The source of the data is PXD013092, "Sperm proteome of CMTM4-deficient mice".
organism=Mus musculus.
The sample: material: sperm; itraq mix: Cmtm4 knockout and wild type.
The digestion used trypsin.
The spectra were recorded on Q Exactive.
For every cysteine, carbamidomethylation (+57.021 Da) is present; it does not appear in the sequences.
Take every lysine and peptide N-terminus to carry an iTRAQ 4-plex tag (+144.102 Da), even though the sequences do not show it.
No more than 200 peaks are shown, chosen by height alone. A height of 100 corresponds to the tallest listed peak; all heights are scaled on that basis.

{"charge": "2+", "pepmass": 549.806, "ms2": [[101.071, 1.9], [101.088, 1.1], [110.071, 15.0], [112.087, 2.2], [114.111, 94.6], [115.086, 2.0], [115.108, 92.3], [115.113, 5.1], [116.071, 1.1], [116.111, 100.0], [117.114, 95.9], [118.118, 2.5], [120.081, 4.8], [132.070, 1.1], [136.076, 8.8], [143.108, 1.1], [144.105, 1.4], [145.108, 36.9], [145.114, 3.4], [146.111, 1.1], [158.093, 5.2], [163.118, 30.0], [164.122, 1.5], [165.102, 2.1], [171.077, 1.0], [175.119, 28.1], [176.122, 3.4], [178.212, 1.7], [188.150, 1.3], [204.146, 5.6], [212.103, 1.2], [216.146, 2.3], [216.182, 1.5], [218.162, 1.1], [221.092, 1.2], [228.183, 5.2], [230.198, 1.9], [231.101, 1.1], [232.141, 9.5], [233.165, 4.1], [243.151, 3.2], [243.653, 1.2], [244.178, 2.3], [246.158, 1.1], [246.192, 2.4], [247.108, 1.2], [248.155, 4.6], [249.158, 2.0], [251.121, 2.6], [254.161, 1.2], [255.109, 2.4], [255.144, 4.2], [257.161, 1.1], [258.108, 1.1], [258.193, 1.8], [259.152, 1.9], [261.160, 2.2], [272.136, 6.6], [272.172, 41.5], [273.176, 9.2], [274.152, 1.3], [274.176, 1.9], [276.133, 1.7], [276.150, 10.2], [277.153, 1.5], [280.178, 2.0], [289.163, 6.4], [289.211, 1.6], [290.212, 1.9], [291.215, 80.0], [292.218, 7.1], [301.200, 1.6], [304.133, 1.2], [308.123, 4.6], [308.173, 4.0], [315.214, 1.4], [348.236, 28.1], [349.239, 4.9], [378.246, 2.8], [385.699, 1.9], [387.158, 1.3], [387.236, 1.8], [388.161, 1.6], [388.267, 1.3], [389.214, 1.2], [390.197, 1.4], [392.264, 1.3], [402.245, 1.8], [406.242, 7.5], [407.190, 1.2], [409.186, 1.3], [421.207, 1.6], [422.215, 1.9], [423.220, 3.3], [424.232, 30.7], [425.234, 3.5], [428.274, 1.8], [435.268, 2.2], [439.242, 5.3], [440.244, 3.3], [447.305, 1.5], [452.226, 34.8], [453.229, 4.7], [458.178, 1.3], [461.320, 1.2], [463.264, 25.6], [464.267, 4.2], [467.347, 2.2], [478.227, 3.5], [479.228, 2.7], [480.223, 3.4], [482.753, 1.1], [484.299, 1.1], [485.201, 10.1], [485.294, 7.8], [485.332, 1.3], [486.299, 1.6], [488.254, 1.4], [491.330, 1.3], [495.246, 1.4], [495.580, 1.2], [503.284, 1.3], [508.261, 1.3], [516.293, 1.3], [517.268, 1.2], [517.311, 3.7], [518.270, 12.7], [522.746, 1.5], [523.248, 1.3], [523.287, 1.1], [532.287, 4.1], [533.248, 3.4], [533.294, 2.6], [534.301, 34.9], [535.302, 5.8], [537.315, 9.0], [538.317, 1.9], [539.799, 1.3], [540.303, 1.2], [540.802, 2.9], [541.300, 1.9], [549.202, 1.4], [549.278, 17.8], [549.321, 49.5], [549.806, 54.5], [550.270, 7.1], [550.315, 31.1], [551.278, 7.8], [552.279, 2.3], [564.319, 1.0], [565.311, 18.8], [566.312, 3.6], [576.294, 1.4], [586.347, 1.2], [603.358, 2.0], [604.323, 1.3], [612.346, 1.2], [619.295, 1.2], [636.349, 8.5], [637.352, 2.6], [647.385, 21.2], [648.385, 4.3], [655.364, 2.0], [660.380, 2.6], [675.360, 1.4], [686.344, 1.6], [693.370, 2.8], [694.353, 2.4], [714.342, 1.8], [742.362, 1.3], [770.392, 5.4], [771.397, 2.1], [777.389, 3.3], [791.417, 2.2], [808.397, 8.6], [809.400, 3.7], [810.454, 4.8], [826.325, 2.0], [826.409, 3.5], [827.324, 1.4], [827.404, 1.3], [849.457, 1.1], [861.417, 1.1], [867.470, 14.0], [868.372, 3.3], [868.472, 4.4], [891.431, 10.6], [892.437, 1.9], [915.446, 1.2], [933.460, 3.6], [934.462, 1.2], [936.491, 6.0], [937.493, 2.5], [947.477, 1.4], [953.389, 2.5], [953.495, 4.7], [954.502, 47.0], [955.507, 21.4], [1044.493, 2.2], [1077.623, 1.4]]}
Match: SGYLAGDK - almost certain
Mods: only the fixed ones; Molecular formula: C43[13C]6H79N11[15N]2O15; Calculated mass: 1097.5961 Da; Share of listed intensity explained: 56%; Bonds covered: 7 of 7; Protein: Moesin (Msn, P26041); Protein positions: 144-151; Species: Mus musculus; Observed mass: 1097.597 Da; Stretches of unproven order: none
Marked peaks:
114.111,reporter ion
115.108,reporter ion
115.113,reporter ion
116.111,reporter ion
117.114,reporter ion
118.118,reporter ion 13C
136.076,Y immonium
145.108,tag ion
146.111,tag ion 13C
204.146,a1
221.092,internal-GY
232.141,b1
249.158,internal-YL-CO
277.153,internal-YL
289.163,b2
291.215,y1
292.218,y1 13C
389.214,y2-NH3
406.242,y2
424.232,a3
425.234,a3 13C
452.226,b3
453.229,b3 13C
463.264,y3
464.267,y3 13C
516.293,y4-H2O
534.301,y4
535.302,y4 13C
537.315,a4
538.317,a4 13C
540.802,p-H2O^2
541.300,p-H2O^2 13C
549.806,p^2
565.311,b4
566.312,b4 13C
636.349,b5
637.352,b5 13C
647.385,y5
648.385,y5 13C
675.360,b6-H2O
693.370,b6
808.397,b7
809.400,b7 13C
810.454,y6
849.457,y7-H2O
867.470,y7
868.472,y7 13C